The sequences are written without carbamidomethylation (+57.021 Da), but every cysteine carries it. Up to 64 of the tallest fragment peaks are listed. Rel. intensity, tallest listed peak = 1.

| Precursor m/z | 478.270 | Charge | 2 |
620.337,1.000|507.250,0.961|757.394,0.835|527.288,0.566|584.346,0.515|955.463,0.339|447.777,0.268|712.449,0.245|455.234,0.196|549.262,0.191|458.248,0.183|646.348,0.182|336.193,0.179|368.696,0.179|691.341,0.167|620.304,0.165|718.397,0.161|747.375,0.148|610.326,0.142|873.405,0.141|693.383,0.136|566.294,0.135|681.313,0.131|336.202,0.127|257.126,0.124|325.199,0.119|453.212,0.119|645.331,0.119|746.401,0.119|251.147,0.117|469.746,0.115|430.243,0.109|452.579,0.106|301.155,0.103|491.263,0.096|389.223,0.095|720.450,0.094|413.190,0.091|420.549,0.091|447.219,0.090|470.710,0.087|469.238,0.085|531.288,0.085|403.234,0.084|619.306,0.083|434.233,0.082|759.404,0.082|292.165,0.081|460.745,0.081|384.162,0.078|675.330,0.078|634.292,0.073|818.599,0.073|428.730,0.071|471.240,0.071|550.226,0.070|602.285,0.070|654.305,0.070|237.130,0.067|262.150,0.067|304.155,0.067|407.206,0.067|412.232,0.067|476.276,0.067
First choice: VVHIGSTSR
Probability: 0.99
Lower-ranked matches: none
Mods: none
Formula: C40H70N14O13
Calculated monoisotopic mass: 954.5247 Da
Matched intensity: 28%
Bond coverage: 5 of 8
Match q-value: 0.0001
Source protein: GT2 family glycosyltransferase (CCNA_02158, A0A0H3CBA3)
Organism: Caulobacter vibrioides
Assigned peaks:
y2: 262.15
b3: 336.20
y8^2: 428.73
y5: 507.25
y6: 620.34
y7: 757.39

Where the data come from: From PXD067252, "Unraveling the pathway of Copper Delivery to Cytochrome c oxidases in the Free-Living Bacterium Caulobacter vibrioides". Source species: Caulobacter vibrioides NA1000. Recorded for this sample: strain: NA1000; material: whole cells. Protease: trypsin. MS used: timsTOF Pro.